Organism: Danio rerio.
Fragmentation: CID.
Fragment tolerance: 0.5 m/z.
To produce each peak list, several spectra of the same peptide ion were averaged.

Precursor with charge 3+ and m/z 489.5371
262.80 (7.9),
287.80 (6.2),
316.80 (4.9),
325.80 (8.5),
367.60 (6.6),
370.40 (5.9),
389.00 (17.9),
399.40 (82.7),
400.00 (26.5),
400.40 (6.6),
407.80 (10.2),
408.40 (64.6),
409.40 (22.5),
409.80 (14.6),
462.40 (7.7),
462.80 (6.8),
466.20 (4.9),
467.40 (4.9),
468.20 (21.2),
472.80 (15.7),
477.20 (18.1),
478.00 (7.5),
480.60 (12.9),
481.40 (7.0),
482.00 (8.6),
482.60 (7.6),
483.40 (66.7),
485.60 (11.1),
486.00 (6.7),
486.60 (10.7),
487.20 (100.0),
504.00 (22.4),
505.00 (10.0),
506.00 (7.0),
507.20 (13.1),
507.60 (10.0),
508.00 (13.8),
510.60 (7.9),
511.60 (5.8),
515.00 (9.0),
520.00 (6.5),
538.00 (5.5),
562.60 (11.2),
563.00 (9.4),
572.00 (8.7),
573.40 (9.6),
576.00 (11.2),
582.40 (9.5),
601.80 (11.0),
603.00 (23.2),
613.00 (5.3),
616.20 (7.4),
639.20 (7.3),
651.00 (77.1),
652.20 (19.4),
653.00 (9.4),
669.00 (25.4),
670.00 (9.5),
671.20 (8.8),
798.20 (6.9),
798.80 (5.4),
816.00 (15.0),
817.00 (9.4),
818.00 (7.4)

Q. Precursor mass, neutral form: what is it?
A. 1465.589 Da. Working: subtract the proton mass 1.00728 from the m/z, then multiply by 3.

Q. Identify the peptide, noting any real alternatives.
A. MMSMGMM(ox)FDTIR
Posterior probability: 95%
Next best: nothing close

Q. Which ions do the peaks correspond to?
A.
- y3, 389.00
- y4, 504.00
- y5, 651.00
- y6, 798.20
- y10 2+, 603.00
- b2, 262.80
- b5, 538.00
- b6, 669.00
- b7, 816.00
- b7 2+, 408.40
- b8 2+, 482.00
- b5-H2O, 520.00
- y6 2+ or b7-H2O 2+, 399.40
- precursor-H2O 3+, 483.40
- y4 M+1, 505.00
- b6 M+1, 670.00
- b7 M+1, 817.00

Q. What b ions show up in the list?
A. b2, b5, b6, b7 and b8.

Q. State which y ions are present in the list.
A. y3, y4, y5, y6 and y10.

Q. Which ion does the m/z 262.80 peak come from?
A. m/z 262.80 = b2; the first 2 residues (MM), charge 1+.